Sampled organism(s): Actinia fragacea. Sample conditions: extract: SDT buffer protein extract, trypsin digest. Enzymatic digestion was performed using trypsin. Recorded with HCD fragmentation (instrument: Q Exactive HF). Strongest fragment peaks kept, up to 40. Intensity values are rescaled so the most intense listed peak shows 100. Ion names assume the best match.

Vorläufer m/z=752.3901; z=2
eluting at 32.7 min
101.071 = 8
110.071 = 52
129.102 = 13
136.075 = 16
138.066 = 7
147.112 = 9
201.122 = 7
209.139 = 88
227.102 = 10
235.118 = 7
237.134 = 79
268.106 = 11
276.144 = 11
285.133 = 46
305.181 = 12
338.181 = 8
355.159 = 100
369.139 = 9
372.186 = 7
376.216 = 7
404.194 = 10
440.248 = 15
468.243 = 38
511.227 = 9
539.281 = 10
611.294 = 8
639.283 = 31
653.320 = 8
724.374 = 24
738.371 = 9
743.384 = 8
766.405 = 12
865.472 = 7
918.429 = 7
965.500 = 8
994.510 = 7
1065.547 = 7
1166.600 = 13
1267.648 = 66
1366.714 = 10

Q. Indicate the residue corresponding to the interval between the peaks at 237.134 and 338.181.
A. The observed gap, 101.047, agrees with the residue mass of threonine (T), 101.048.

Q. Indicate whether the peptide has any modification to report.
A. No, none.

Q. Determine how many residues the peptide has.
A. The peptide is 14 residues long.

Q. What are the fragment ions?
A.
y1: 147.112
y3: 305.181
y4: 376.216
y5: 539.281
y6: 653.320
y7: 766.405
y8: 865.472
y9: 994.510
y10: 1065.547
y11: 1166.600
y12: 1267.648
y13: 1366.714
b2: 237.134
b3: 338.181
b7: 738.371
b9: 965.500
y1-H2O: 129.102
y2-NH3: 201.122
a2: 209.139
parent-H2O++: 743.384
imm H: 110.071
imm Y: 136.075

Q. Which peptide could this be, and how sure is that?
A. HVTTAEVLNYASAK - 99%

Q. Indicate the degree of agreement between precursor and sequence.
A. Theoretical m/z 752.3937; mass error -4.8 ppm.

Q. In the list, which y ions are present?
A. y1, y3, y4, y5, y6, y7, y8, y9, y10, y11, y12 and y13.

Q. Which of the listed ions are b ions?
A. b2, b3, b7 and b9.